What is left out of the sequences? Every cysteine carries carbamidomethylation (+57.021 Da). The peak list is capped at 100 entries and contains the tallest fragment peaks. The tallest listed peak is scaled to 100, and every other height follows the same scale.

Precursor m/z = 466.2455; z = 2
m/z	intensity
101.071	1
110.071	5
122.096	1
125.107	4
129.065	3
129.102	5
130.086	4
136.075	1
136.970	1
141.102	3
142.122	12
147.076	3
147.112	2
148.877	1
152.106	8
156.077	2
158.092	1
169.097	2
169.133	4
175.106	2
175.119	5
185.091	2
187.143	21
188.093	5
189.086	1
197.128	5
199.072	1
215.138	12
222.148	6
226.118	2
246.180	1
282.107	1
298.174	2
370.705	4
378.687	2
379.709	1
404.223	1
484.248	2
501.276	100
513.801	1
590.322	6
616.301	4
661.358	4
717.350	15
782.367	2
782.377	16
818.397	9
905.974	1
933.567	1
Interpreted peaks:
175.119 → y1+
404.223 → y3+
501.276 → y4+
616.301 → y5+
717.350 → y6+
818.397 → y7+
215.138 → b2+
158.092 → y1-NH3+
484.248 → y4-NH3+
197.128 → b2-H2O+
298.174 → b3-H2O+
187.143 → a2+
226.118 → int(PQ)
101.071 → immonium Q
Candidate: LTTDPQTR
ID confidence: very strong, 99%
Competing matches: -
Formula: C38H66N12O15; Precursor mass error: -0.7 ppm; Intensity explained: 60%; Backbone bonds with an ion: 6 of 7; Stretches of unproven order: Q6-T7

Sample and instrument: Digest: trypsin. Instrument | Q Exactive. Fragment peaks have been charge-reduced to 1+ wherever their charge could be determined.